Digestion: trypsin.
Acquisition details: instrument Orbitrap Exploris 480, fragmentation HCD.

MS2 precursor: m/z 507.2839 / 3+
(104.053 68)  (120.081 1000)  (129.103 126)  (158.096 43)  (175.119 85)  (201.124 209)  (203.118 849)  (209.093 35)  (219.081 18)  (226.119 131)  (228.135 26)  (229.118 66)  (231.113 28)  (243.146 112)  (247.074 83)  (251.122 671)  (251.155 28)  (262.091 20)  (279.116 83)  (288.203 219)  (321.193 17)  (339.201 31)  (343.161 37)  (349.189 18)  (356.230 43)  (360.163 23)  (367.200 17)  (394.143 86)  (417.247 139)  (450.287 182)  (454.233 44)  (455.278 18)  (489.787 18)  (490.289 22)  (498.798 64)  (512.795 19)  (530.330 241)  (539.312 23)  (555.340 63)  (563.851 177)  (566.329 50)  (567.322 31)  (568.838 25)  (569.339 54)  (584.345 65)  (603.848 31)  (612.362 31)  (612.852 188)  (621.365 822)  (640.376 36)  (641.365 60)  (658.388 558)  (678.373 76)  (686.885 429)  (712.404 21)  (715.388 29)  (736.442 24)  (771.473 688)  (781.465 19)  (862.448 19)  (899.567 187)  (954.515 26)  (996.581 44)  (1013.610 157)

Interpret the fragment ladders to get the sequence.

The 3+ precursor ion, m/z 507.2839, has neutral mass 1518.830 Da.

Series: y; read from: C-terminus; start: water plus a proton (19.018):
y1 175.119: +156.101 = R
y2 288.203: +113.084 = L/I
y3 417.247: +129.044 = E
y4 530.330: +113.083 = L/I
y5 658.388: +128.058 = Q
y6 771.473: +113.085 = L/I
y7 899.567: +128.094 = K
y8 1013.610: +114.043 = N
Delta mass, final y ion to intact peptide (MH+): 506.23 = an unresolved gap

Reading the b ions from the N-terminus, with a proton (1.007) as the start:
b2 279.116: +278.109 = tentatively D + Y, or F + M, order unknown
b3 394.143: +115.027 = D
b ion 862.448: +468.305 = an unresolved gap

Between the cleavages of b 394.143 and y 1013.610, by the precursor mass: 113.09 = L/I

So far the sequence reads {278.109}DLNKLQLELR, with masses in place of the unread parts. Read L as L or I.

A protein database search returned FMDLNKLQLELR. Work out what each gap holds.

278.109: FM, 278.109 by calculation
Its calculated mass is 1518.823 Da, and the precursor gives 1518.830.

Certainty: 0.99
Annotated peaks: 104.053 immonium M | 120.081 immonium F | 175.119 y(1) | 201.124 internal-DL-CO | 219.081 internal-MD-CO | 228.135 internal-LN | 229.118 internal-DL | 243.146 internal-NK | 247.074 internal-MD | 251.122 a(2) | 279.116 b(2) | 288.203 y(2) | 343.161 internal-DLN | 356.230 internal-LNK | 394.143 b(3) | 417.247 y(3) | 450.287 y(7)++ | 498.798 y(8)-NH3++ | 530.330 y(4) | 555.340 y(9)-NH3++ | 563.851 y(9)++ | 612.362 y(10)-H2O++ | 612.852 y(10)-NH3++ | 621.365 y(10)++ | 640.376 y(5)-H2O | 641.365 y(5)-NH3 | 658.388 y(5) | 678.373 y(11)-NH3++ | 686.885 y(11)++ | 771.473 y(6) | 862.448 b(7) | 899.567 y(7) | 996.581 y(8)-NH3 | 1013.610 y(8)